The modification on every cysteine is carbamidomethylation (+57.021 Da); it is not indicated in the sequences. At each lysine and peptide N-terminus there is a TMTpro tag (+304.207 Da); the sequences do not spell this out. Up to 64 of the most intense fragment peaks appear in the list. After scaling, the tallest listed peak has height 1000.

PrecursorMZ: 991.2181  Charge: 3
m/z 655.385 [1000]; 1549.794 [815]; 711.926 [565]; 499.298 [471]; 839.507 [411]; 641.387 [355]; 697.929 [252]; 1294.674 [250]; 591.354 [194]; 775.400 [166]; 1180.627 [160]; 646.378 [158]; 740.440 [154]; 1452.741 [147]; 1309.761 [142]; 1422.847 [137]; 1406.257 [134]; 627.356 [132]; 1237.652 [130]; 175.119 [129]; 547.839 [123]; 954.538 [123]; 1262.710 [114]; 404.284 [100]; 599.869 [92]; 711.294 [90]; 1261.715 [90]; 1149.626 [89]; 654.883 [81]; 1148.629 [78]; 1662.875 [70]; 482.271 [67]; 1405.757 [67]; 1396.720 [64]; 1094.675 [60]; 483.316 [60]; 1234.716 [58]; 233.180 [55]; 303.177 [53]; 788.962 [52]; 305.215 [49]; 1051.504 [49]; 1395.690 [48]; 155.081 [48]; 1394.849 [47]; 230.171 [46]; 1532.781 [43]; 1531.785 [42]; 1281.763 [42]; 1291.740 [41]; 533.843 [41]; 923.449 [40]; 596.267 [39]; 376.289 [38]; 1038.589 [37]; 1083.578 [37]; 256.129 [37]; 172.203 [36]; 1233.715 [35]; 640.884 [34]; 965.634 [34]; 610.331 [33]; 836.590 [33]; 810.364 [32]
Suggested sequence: VKEESQLPGTGGPEDVLQPVQR (99%)
Chemical formula: C117[13C]14H217N31[15N]4O42
Monoisotopic mass: 2970.6271 Da
Matched intensity: 76%
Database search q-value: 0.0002
Neutral mass: 2970.632 Da
Residues whose order the peaks leave open: P19-V20
Peak annotations: 655.385 (b6^2+); 1549.794 (y15); 711.926 (b7^2+); 499.298 (y4); 839.507 (y7); 1294.674 (y12); 591.354 (b5^2+); 775.400 (y15^2+); 1180.627 (y10); 646.378 (b6-H2O^2+); 740.440 (y6); 1452.741 (y14); 1309.761 (b6); 1422.847 (b7); 627.356 (y5); 1237.652 (y11); 175.119 (y1); 547.839 (b4^2+); 954.538 (y8); 404.284 (b1); 1662.875 (y16); 482.271 (y4-NH3); 1094.675 (b4); 483.316 (b3^2+); 303.177 (y2); 788.962 (b9^2+); 305.215 (intact tag); 155.081 (int. PG); 1394.849 (a7); 1532.781 (y15-NH3); 1531.785 (y15-H2O); 1281.763 (a6); 1291.740 (b6-H2O); 376.289 (a1); 1083.578 (y9); 256.129 (int. PGT); 965.634 (b3); 610.331 (y5-NH3); 836.590 (b2)

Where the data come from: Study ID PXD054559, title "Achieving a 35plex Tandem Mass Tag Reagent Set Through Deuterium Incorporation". This one is from Homo sapiens. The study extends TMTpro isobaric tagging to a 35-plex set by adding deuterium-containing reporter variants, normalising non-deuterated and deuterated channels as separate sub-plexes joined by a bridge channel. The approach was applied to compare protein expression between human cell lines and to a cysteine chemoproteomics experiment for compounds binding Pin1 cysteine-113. Sample conditions: material: cells. Protein cleavage by trypsin. MS2 fragmentation method: HCD.